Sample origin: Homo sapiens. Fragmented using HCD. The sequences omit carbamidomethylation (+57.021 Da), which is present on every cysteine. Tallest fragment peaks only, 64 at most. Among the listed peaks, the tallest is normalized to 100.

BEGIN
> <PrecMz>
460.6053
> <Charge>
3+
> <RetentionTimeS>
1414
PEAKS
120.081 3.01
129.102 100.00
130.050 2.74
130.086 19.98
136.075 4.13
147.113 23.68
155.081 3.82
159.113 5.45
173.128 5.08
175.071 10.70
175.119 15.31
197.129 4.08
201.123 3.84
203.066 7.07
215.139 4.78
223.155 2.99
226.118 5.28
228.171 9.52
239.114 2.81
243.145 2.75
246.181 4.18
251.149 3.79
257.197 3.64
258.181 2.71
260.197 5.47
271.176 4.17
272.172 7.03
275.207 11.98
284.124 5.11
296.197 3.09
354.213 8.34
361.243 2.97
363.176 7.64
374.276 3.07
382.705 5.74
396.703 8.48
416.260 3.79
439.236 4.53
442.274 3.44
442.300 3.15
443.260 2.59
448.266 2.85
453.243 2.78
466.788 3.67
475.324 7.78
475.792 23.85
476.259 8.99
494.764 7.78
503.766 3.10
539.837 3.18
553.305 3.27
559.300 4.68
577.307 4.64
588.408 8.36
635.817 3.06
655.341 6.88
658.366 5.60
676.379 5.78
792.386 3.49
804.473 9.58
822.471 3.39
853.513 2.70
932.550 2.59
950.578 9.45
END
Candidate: DSVKPGAHLTVKK
Chance of being right: 0.99
Mods: none
Calculated mass: 1378.7932 Da
Error: +0.6 ppm
Explained intensity: 66%
Protein: Heterogeneous nuclear ribonucleoprotein A3 (HNRNPA3, P51991)
Species: Homo sapiens
Order not shown by the fragments: D1-S2, P5-A7
Assignments:
- y1-H2O, 129.102
- y1-NH3, 130.086
- y1, 147.113
- a2, 175.071
- b2, 203.066
- int PGA, 226.118
- y2-H2O, 257.197
- y2-NH3, 258.181
- y2, 275.207
- b3-H2O, 284.124
- int KPGA, 354.213
- int PGAH, 363.176
- y3, 374.276
- b8^2, 396.703
- int LTVK, 442.300
- b9^2, 453.243
- y9-H2O^2, 466.788
- y4, 475.324
- y9^2, 475.792
- int PGAHL, 476.259
- b10-H2O^2, 494.764
- b10^2, 503.766
- y10^2, 539.837
- b11^2, 553.305
- int PGAHLT, 577.307
- y5, 588.408
- b7, 655.341
- y9, 950.578